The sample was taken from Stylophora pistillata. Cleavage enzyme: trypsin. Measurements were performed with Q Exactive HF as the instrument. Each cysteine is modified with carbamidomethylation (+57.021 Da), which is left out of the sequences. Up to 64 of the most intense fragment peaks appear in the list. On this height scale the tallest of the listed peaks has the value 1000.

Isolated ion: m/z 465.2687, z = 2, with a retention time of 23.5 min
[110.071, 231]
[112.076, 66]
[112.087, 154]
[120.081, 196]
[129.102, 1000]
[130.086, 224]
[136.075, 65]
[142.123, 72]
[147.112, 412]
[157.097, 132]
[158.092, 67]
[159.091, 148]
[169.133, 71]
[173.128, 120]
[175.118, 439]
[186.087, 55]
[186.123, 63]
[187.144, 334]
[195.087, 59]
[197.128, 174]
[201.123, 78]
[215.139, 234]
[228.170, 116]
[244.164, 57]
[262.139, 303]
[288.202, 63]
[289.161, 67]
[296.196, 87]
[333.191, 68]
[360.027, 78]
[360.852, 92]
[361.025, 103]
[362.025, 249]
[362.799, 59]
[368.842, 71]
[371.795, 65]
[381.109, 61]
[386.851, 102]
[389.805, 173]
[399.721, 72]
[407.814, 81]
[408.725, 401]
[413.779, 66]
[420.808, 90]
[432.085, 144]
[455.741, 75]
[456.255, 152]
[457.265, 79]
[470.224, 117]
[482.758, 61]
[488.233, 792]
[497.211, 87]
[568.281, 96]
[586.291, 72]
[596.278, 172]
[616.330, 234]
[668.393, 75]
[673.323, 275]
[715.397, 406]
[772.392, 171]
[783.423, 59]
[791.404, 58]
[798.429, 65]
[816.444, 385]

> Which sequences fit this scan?
ITVKPEN(+0.98)K (prob. 99%)

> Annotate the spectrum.
147.112 → y1
262.139 → y2
488.233 → y4
616.330 → y5
715.397 → y6
816.444 → y7
408.725 → y7²⁺
215.139 → b2
668.393 → b6
783.423 → b7
129.102 → y1-H2O
130.086 → y1-NH3
470.224 → y4-H2O
798.429 → y7-H2O
399.721 → y7-H2O²⁺
197.128 → b2-H2O
296.196 → b3-H2O
187.144 → a2
173.128 → internal-TV-CO
201.123 → internal-TV
228.170 → internal-VK

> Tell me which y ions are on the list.
y1, y2, y4, y5, y6 and y7.

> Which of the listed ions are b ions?
b2, b6 and b7.

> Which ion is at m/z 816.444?
mz=816.444; ion=y7; description=the last 7 residues (TVKPENK), charge 1+